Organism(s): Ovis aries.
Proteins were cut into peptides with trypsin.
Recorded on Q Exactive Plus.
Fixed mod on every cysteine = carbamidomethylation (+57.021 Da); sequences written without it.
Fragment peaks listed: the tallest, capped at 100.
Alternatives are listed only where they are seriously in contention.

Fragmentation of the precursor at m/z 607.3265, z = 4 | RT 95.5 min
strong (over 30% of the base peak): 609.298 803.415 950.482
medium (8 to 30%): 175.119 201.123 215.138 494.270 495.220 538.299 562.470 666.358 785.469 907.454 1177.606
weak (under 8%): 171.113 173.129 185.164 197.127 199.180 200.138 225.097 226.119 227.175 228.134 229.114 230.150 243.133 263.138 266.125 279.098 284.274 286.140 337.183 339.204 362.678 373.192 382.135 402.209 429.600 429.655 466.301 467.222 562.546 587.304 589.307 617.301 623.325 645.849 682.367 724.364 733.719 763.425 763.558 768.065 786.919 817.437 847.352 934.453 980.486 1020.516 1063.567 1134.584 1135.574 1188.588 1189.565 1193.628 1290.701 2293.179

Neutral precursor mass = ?
Taking the proton mass 1.00728 off the m/z and then multiplying by 4 gives 2425.277 Da.

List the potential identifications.
TKLEDHLEGIINIFHQYSIR
P(correct): 99%

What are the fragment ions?
y1 = 175.119; b2 = 230.150; b6++ = 362.678; internal EDH = 382.135; y6++ = 402.209; internal LEDH = 495.220; y4 = 538.299; b5 = 587.304; y9++ = 589.307; y10++ = 645.849; y5 = 666.358; b12++ = 682.367; b6 = 724.364; y13-NH3++ = 786.919; y6 = 803.415; y7 = 950.482; y8 = 1063.567; y9 = 1177.606; y10 = 1290.701

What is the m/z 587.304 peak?
m/z 587.304 corresponds to b5, i.e. the first 5 residues (TKLED), charge 1+.